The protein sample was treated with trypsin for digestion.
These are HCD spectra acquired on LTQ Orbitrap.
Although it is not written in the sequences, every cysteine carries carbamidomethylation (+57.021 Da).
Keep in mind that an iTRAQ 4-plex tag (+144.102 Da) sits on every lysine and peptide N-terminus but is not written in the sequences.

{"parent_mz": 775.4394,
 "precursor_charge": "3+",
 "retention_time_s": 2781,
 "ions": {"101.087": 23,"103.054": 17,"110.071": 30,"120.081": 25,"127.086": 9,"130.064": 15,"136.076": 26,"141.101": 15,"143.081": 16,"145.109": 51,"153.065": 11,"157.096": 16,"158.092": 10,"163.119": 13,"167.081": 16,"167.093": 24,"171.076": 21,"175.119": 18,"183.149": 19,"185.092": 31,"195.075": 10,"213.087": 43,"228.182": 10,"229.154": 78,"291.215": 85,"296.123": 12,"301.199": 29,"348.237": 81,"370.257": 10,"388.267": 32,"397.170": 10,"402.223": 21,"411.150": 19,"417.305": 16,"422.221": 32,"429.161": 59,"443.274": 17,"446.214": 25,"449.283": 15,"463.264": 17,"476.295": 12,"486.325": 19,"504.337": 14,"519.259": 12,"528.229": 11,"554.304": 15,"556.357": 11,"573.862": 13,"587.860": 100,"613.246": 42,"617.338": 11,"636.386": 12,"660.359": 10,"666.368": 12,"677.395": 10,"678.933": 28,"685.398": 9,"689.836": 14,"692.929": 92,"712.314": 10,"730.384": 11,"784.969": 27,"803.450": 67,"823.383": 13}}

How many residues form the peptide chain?
18 residues long.

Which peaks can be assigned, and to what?
145.109,intact tag
229.154,y2
301.199,b3^2
397.170,PSPD internal
402.223,b5^2
417.305,b1
429.161,PDTD internal
486.325,b2-18
504.337,b2
528.229,PDTDV internal
587.860,b7^2
613.246,PSPDTD internal
636.386,b8^2
692.929,b9^2
784.969,b11^2
803.450,b5

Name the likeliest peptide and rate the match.
KSPSDVKPLPSPDTDVPL - 0.99

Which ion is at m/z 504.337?
The signal at m/z 504.337 corresponds to b2, namely the first 2 residues (KS), charge 1+.

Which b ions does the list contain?
b1, b2, b3, b5, b7, b8, b9 and b11.

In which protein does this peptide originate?
Glycophorin-A (GYPA, P02724), residues 120 to 137.

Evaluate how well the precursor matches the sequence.
theoretical_mz=775.4406; error=-1.6 ppm.